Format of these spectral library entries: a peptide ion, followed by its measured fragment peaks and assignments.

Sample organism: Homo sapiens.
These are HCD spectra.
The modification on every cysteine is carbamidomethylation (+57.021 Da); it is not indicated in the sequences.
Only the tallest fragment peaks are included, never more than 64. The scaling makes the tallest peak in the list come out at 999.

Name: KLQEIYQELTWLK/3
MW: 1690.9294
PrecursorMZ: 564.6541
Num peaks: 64
119.050 41
120.082 131
129.067 37
129.103 150 y1-H2O+
130.087 54 y1-NH3+
136.077 999 Imm-Y
147.114 128 y1+
159.093 149 Imm-W
181.098 56
185.130 40
197.130 38 internal-LT-H2O
197.166 57
199.182 36
215.140 64 internal-LT
241.083 49
242.188 59 b2+
258.110 98 internal-QE
260.140 39 internal-TW-CO
260.198 161 y2+
288.136 122 internal-TW
292.131 129 internal-YQ
292.694 45
326.173 51 internal-ELT-H2O
344.183 45 internal-ELT
352.235 40 b3-H2O+
354.166 38
356.147 42
370.247 59 b3+
371.195 159 internal-LQE
383.209 58 internal-LTW-H2O
401.220 65 internal-LTW
421.175 45 internal-YQE
446.279 217 y3+
450.256 110 y7-H2O++
455.216 36
481.280 64 b4-H2O+
482.268 40 b4-NH3+
499.291 221 b4+
512.251 61
547.327 354 y4+
566.372 83
567.363 80
584.381 129 a5+
594.367 113 b5-H2O+
595.358 84
612.376 712 b5+
623.286 54
646.383 45
647.374 41
660.412 335 y5+
747.443 70 a6+
757.427 40 b6-H2O+
771.443 83 y6-H2O+
775.439 272 b6+
789.456 480 y6+
792.471 59
882.474 47
899.507 38 y7-H2O+
900.488 307 y7-NH3+
903.496 72 b7+
917.514 165 y7+
1032.543 83 b8+
1045.530 42
1080.588 55 y8+
ID confidence: 99%

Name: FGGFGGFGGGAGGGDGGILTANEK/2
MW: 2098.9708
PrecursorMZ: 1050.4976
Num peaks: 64
120.081 663 Imm-F
129.103 207 y1-H2O+
130.087 99 y1-NH3+
136.076 161
147.113 262 y1+
175.120 187
177.102 109 a2+
205.098 106 b2+
258.146 204 y2-H2O+
262.120 515 b3+
276.157 227 y2+
279.148 169
307.145 188
319.140 110 internal-GGFG
331.139 101
364.167 391
373.171 217 y3-NH3+
381.192 370
390.199 676 y3+
421.188 214
438.219 322
461.237 907 y4+
466.212 99 b5+
478.212 225
495.235 367 a6+
505.223 275 b6-H2O+
511.241 89
523.232 343 b6+
535.231 98
561.239 91
562.293 999 y5+
563.225 181
568.256 206
597.279 107
625.282 100
642.305 382 a7+
652.287 398 b7-H2O+
670.304 90 b7+
675.371 854 y6+
709.307 344 b8-H2O+
720.423 93
756.362 93
766.344 93
823.363 198 b10-H2O+
845.477 170 y8+
894.394 220 b11-H2O+
902.501 603 y9+
903.490 248
912.404 174 b11+
983.612 212
1017.520 176 y10+
1041.488 266 parent-H2O++
1074.543 287 y11+
1131.570 374 y12+
1132.556 191
1188.589 861 y13+
1259.610 275
1316.646 356 y15+
1317.620 161
1373.673 373 y16+
1374.654 205
1430.684 787 y17+
1634.752 106
1692.828 154
ID confidence: 98%